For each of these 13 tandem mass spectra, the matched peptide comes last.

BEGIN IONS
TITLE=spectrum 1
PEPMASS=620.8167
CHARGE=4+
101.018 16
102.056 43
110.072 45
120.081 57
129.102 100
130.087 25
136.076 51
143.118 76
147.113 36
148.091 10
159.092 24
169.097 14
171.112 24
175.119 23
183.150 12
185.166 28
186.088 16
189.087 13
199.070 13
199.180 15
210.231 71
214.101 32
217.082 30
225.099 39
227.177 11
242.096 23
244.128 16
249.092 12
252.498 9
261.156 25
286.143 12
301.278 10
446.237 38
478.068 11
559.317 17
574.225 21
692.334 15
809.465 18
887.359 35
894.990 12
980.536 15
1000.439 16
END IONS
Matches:
#1 SHTM[Oxidation]TPSEIVSELDKHIIGQNK [good]
Identified fragments: 102.06 Imm-E; 110.07 Imm-H; 129.10 y1-H2O; 130.09 y1-NH3; 147.11 y1; 225.10 b2; 244.13 y2-NH3; 261.16 y2; 286.14 TPS internal; 446.24 y4; 559.32 y5; 574.23 b5; 809.47 y7; 887.36 b8; 1000.44 b9

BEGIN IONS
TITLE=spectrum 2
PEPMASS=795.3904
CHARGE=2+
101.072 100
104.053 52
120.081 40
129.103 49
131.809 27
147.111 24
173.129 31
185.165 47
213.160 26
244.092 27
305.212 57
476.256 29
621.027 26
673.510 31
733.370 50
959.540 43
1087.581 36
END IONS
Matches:
#1 MDQQQLLEQFGPR [good]
Identified fragments: 101.07 Imm-Q; 104.05 Imm-M; 120.08 Imm-F; 476.26 y4; 733.37 y6; 959.54 y8; 1087.58 y9

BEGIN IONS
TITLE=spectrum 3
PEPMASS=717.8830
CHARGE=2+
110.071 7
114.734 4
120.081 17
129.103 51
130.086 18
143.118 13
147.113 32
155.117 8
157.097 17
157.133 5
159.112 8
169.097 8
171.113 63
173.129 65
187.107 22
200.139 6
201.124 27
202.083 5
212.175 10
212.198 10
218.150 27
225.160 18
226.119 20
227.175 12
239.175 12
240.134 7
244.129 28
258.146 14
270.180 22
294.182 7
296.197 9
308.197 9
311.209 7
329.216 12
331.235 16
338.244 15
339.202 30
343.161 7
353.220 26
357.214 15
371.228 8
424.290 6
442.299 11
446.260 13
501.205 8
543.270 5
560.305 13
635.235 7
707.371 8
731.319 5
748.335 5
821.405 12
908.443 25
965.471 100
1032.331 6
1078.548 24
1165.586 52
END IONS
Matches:
#1 LGVSLGSNFNDLAK [firm]
Identified fragments: 120.08 Imm-F; 129.10 y1-H2O; 130.09 y1-NH3; 143.12 a2; 147.11 y1; 157.10 GV internal; 159.11 VS-CO internal; 169.10 VS-H2O internal; 171.11 b2; 187.11 VS internal; 200.14 y2-H2O; 201.12 y2-NH3; 202.08 SN internal; 218.15 y2; 226.12 GVS-H2O internal; 240.13 SLG-H2O internal; 244.13 GVS internal; 258.15 SLG internal; 270.18 b3; 329.22 a4; 331.24 y3; 339.20 b4-H2O; 343.16 NDL internal; 357.21 b4; 446.26 y4; 543.27 y5-NH3; 560.31 y5; 707.37 y6; 821.41 y7; 908.44 y8; 965.47 y9; 1078.55 y10; 1165.59 y11

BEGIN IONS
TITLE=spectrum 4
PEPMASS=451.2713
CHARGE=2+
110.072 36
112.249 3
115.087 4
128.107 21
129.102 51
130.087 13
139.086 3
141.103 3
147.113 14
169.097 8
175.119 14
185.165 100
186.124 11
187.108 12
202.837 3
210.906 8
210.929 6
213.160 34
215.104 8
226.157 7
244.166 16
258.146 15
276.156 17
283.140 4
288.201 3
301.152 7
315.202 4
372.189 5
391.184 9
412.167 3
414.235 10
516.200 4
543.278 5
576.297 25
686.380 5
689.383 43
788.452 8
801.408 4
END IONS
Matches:
#1 IVIGKDEK [firm]
Identified fragments: 129.10 y1-H2O; 130.09 y1-NH3; 147.11 y1; 185.17 a2; 186.12 GK internal; 213.16 b2; 258.15 y2-H2O; 276.16 y2; 301.15 GKD internal; 391.18 y3; 414.24 IGKD internal; 576.30 y5; 689.38 y6; 788.45 y7

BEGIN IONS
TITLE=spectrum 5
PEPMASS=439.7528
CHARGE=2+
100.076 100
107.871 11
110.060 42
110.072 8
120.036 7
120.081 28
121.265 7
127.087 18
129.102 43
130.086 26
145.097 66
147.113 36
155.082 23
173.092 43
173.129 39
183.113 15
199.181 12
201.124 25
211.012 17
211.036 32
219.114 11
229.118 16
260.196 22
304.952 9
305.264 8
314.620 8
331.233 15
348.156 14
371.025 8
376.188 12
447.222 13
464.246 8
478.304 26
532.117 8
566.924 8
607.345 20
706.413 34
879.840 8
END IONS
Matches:
#1 ATVEFALK [firm]
Identified fragments: 120.08 Imm-F; 129.10 y1-H2O; 130.09 y1-NH3; 145.10 a2; 147.11 y1; 155.08 b2-H2O; 173.09 b2; 173.13 TV-CO internal; 183.11 TV-H2O internal; 201.12 TV internal; 219.11 FA internal; 229.12 VE internal; 260.20 y2; 331.23 y3; 348.16 EFA internal; 376.19 VEF internal; 447.22 VEFA internal; 478.30 y4; 607.35 y5; 706.41 y6

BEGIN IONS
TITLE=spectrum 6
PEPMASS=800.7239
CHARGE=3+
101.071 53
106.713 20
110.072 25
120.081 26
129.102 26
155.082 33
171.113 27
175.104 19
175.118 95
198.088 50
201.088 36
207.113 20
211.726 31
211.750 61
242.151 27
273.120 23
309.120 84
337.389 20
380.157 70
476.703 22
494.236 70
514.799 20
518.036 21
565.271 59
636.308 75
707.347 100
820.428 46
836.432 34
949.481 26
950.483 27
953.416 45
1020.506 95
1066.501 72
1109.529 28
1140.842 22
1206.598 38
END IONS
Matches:
#1 GVDAHGFDPGLQSVAELAAAGFDR [good]
Identified fragments: 101.07 Imm-Q; 110.07 Imm-H; 120.08 Imm-F; 129.10 a2; 155.08 PG internal; 171.11 GL internal; 175.12 y1; 201.09 AE internal; 242.15 LQ internal; 273.12 y2-NH3; 494.24 y4; 565.27 y5; 636.31 y6; 707.35 y7; 820.43 y8; 949.48 y9; 950.48 y9 M+1; 953.42 b10; 1020.51 y10; 1066.50 b11; 1206.60 y12

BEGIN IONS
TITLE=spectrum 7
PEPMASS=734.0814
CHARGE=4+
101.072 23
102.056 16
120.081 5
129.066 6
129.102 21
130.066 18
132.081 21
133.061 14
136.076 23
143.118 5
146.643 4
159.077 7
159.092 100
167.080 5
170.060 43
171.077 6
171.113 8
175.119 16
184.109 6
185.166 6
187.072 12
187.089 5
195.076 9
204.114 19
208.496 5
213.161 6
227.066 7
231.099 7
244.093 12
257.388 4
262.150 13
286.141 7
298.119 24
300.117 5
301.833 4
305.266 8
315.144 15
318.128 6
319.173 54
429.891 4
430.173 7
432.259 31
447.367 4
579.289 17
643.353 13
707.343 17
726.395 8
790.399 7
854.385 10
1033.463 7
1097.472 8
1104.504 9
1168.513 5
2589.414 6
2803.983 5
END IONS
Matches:
#1 WQDQSGQDKYSTEIVADQM[Oxidation]QM[Oxidation]LGSR [good]
Identified fragments: 101.07 Imm-Q; 102.06 Imm-E; 136.08 Imm-Y; 143.12 VA-CO internal; 159.08 AD-CO internal; 159.09 Imm-W; 171.11 VA internal; 175.12 y1; 185.17 IV-CO internal; 187.07 AD internal; 213.16 IV internal; 231.10 TE internal; 244.09 QD internal; 262.15 y2; 286.14 VAD internal; 298.12 b2-NH3; 300.12 STE-H2O internal; 315.14 b2; 318.13 STE internal; 319.17 y3; 430.17 b3; 432.26 y4; 579.29 y5; 643.35 y6-CH4SO; 707.34 y6; 854.39 y7; 1097.47 y9; 1104.50 y10-CH4SO; 1168.51 y10

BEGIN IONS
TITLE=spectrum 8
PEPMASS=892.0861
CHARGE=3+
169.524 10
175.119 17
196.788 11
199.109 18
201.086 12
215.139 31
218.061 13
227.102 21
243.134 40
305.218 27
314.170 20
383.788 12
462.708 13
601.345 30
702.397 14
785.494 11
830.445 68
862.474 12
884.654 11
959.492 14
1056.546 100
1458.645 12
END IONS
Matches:
#1 IEAAEVEDVLM[Oxidation]GC[Carbamidomethyl]ANPEGATGANIAR [good]
Identified fragments: 175.12 y1; 199.11 PE-CO internal; 201.09 EA internal; 215.14 a2; 218.06 GC[Carbamidomethyl] internal; 227.10 PE internal; 243.13 b2; 314.17 b3; 601.35 y6; 702.40 y7; 830.45 y9; 959.49 y10; 1056.55 y11

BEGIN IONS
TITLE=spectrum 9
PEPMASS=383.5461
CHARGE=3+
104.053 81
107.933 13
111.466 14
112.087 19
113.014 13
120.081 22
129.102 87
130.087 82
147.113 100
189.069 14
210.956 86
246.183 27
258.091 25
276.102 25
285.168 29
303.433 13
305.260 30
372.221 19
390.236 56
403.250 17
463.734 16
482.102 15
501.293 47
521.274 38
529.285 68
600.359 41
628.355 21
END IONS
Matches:
#1 GARPFVMGSVK [firm]
Identified fragments: 104.05 Imm-M; 112.09 Imm-R-NH3; 120.08 Imm-F; 129.10 y1-H2O; 130.09 y1-NH3; 147.11 y1; 189.07 MG internal; 246.18 y2; 258.09 MGS-H2O internal; 276.10 MGS internal; 285.17 b3; 372.22 y4-H2O; 390.24 y4; 501.29 a5; 521.27 y5; 529.29 b5; 600.36 a6; 628.36 b6

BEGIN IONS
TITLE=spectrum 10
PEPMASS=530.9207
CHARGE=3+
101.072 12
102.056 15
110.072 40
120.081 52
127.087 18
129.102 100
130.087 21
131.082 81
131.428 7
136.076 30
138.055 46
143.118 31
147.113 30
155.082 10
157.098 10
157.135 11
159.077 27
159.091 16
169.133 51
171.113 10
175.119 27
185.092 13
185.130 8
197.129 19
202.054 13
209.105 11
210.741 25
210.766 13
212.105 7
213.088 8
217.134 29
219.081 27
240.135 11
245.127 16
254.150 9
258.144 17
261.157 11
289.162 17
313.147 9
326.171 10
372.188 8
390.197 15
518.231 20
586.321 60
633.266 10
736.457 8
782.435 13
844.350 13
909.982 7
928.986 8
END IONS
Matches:
#1 AM[Oxidation]MSDSAVPVPVEGGK [good]
Identified fragments: 102.06 Imm-E; 129.10 y1-H2O; 130.09 y1-NH3; 131.08 y3++; 147.11 y1; 155.08 b2-CH4SO; 219.08 b2; 240.14 SAV-H2O internal; 258.14 SAV internal; 261.16 y3; 326.17 PVE internal; 372.19 y4-H2O; 390.20 y4; 586.32 y6; 782.44 y8

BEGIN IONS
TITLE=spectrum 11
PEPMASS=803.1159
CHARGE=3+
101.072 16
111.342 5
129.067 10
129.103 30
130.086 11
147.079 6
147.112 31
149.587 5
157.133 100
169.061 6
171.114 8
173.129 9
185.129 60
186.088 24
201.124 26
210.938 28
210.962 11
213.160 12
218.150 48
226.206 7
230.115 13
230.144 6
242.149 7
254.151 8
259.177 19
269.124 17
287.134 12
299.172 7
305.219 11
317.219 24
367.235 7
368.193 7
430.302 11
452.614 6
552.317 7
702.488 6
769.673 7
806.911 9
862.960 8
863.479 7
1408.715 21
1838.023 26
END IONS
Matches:
#1 ALGQTVLIENRPGAGGTVGADIVAK [good]
Identified fragments: 101.07 Imm-Q; 129.07 GA internal; 129.10 y1-H2O; 130.09 y1-NH3; 147.11 y1; 157.13 a2; 171.11 LG internal; 185.13 b2; 186.09 GQ internal; 201.12 y2-NH3; 213.16 VL internal; 218.15 y2; 230.12 QT internal; 242.15 b3; 269.12 GQT-H2O internal; 287.13 GQT internal; 299.17 LGQ internal; 317.22 y3; 430.30 y4; 552.32 b6-H2O; 862.96 y18++; 1838.02 y19

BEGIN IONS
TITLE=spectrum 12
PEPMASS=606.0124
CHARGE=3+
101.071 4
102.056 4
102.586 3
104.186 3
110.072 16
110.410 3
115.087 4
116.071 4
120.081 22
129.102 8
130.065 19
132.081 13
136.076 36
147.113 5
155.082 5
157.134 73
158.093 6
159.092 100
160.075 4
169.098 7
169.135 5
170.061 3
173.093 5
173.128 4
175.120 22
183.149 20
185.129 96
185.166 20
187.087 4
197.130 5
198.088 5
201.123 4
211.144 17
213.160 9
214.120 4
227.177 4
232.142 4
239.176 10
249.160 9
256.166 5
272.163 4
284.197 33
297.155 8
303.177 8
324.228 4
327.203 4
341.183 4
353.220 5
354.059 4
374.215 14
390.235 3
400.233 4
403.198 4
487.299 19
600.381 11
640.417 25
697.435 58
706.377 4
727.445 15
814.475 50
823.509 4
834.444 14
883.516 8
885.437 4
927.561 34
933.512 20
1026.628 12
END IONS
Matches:
#1 IAAALHEQVWPLLAAGR [firm]
Identified fragments: 101.07 Imm-Q; 102.06 Imm-E; 110.07 Imm-H; 157.13 a2; 158.09 y1-NH3; 159.09 Imm-W; 175.12 y1; 183.15 PL-CO internal; 185.13 b2; 211.14 PL internal; 214.12 AAA internal; 227.18 LL internal; 232.14 y2; 256.17 b3; 303.18 y3; 324.23 PLL internal; 327.20 b4; 374.22 y4; 487.30 y5; 600.38 y6; 697.44 y7; 834.44 b8; 883.52 y8; 933.51 b9

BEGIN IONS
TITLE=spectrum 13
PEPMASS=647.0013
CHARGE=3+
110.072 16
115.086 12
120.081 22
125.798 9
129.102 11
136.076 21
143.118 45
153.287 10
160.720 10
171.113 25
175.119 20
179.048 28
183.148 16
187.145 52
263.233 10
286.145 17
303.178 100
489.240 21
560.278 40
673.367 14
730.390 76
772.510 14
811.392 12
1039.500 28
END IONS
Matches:
#1 VPNTDNLGLDAVGLAADQR [good]
Identified fragments: 143.12 LG-CO internal; 171.11 LG internal; 175.12 y1; 286.15 y2-NH3; 303.18 y2; 489.24 y4; 560.28 y5; 673.37 y6; 730.39 y7; 811.39 b8; 1039.50 b10

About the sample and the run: Sample species: Cupriavidus necator H16. The peptides result from digestion with trypsin. Tandem mass spectra were obtained on Q Exactive HF. Charge deconvolution was applied to those fragments whose charge was readable.